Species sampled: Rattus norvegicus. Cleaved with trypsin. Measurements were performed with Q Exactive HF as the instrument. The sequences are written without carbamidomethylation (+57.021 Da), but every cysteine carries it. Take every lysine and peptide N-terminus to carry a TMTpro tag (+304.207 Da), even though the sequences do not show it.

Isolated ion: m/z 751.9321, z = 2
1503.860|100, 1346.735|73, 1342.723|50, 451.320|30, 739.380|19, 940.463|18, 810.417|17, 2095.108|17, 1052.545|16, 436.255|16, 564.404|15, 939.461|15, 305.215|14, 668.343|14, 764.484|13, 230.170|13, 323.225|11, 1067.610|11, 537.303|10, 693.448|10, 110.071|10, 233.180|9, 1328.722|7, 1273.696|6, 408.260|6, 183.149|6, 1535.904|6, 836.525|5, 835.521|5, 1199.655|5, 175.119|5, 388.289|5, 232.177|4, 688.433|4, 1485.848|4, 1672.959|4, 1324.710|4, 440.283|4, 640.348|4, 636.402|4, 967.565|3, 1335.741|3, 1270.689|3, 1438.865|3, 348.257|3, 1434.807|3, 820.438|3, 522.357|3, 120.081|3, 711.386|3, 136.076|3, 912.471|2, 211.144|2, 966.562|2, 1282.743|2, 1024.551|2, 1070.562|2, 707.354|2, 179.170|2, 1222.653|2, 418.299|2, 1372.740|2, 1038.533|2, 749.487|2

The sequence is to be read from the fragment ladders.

Precursor m/z 751.9321, charge 2+, neutral mass 1501.850 Da.

Take water plus a proton (19.018) as the start and read the y series from the C-terminus:
y1 451.320: +432.302 = K(+304.21)
y2 564.404: +113.084 = L/I
y3 693.448: +129.044 = E
y4 764.484: +71.036 = A
y5 835.521: +71.037 = A
y6 966.562: +131.041 = M
y7 1067.610: +101.048 = T
What is left from the last y ion to MH+: 435.25 = M with the terminal +304.21

b ladder (N-terminus first), start = proton (1.007):
b1 436.255: +435.248 = M with the terminal +304.21
b2 537.303: +101.048 = T
b3 668.343: +131.040 = M
b4 739.380: +71.037 = A
b5 810.417: +71.037 = A
b6 939.461: +129.044 = E
b7 1052.545: +113.084 = L/I
The whole peptide (MH+ - H2O) lies 432.30 above the last b ion, matching K(+304.21)

The assignment is MTMAAEIK, and calculation gives its mass as 1501.849 Da. Telling L from I takes more than these masses.

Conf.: 99%
Fragment ions: 451.320: y1; 564.404: y2; 693.448: y3; 764.484: y4; 835.521: y5; 966.562: y6; 1067.610: y7; 436.255: b1; 537.303: b2; 668.343: b3; 739.380: b4; 810.417: b5; 939.461: b6; 1052.545: b7; 408.260: a1; 640.348: a3; 711.386: a4; 1024.551: a7; 305.215: whole tag; 836.525: y5 isotope